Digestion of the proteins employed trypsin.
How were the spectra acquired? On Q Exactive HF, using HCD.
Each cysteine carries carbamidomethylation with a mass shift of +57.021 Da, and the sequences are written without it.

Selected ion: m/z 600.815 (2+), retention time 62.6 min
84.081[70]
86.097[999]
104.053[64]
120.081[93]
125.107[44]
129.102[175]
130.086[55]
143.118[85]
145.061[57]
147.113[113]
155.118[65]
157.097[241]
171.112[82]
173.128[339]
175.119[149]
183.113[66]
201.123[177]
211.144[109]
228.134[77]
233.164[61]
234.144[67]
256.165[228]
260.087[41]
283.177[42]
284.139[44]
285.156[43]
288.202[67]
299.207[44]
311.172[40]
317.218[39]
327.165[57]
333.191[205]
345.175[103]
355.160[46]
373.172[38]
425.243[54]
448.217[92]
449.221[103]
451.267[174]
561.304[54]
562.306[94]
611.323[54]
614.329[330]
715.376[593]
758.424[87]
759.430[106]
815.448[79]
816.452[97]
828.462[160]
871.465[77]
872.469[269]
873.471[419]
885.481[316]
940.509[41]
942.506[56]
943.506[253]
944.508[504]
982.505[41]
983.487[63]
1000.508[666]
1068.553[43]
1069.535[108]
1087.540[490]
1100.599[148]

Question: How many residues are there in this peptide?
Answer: Number of residues: 10.

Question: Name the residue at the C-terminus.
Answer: R, that is, arginine.

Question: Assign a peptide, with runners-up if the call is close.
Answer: LSN(deam)GLTYYIR, 0.99

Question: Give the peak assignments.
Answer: {"86.10": "Imm-L/I", "1000.51": "y(8)", "715.38": "y(5)", "1087.54": "y(9)", "173.13": "a(2)", "614.33": "y(4)", "885.48": "y(7)", "201.12": "b(2)", "451.27": "y(3)", "828.46": "y(6)", "175.12": "y(1)", "1069.54": "y(9)-H2O", "345.18": "a(4)", "143.12": "internal GL-CO", "171.11": "internal GL", "288.20": "y(2)", "183.11": "b(2)-H2O", "983.49": "y(8)-NH3", "355.16": "b(4)-H2O", "982.51": "y(8)-H2O", "260.09": "internal SN(deam)G", "373.17": "b(4)"}

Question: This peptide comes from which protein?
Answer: Peptidase, M16 family (PBR_1208, D8DZ96), residues 38 to 47.

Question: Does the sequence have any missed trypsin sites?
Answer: No site was missed.

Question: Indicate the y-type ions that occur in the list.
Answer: y1, y2, y3, y4, y5, y6, y7, y8 and y9.

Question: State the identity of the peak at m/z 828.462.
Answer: Ion y(6) is the peak at m/z 828.462: the last 6 residues (LTYYIR), charge 1+.